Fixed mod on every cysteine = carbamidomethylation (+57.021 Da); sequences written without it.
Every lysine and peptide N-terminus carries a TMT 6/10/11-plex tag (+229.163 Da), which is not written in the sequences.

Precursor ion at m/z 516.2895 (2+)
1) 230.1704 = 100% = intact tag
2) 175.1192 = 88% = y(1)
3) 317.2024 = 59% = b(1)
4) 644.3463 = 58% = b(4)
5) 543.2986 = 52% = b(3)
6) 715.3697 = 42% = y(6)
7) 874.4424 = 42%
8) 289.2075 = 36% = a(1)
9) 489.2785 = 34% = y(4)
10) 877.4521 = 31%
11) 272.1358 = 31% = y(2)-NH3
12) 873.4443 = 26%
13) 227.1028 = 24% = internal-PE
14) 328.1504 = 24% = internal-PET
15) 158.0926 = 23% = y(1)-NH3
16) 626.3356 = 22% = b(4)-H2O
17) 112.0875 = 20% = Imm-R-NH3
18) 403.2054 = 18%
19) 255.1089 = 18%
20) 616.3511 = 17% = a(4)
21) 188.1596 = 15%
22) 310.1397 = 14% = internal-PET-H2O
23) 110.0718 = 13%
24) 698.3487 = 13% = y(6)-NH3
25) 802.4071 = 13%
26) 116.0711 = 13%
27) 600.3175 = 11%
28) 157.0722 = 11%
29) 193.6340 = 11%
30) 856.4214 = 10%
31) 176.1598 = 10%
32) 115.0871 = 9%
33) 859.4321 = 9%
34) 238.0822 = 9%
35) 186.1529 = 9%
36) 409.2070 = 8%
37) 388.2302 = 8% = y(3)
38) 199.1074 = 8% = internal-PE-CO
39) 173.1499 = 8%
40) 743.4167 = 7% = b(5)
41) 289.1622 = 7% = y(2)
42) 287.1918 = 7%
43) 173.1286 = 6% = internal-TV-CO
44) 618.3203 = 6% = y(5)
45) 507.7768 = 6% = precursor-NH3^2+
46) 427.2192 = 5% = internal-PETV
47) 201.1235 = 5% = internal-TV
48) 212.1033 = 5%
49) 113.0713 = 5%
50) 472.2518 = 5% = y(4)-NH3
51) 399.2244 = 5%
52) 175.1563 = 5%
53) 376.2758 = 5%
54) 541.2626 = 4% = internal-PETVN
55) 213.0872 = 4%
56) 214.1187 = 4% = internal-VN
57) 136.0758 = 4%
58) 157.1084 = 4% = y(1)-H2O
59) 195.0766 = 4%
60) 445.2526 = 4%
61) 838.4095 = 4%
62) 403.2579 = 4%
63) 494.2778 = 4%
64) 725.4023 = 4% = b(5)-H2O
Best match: SPETVNR [0.99]
Modified residues: only the fixed ones
Molecular formula: C40[13C]4H75N12[15N]O15
Mass error: +3.3 ppm
Intensity explained: 68%
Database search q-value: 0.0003
Observed mass: 1030.564 Da
Order not shown by the fragments: none

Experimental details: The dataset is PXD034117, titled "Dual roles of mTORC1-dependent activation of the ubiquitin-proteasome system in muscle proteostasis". This sample is of Mus musculus origin. Sample details: material: skeletal muscle. The digestion used trypsin. Acquisition was done on Q Exactive HF.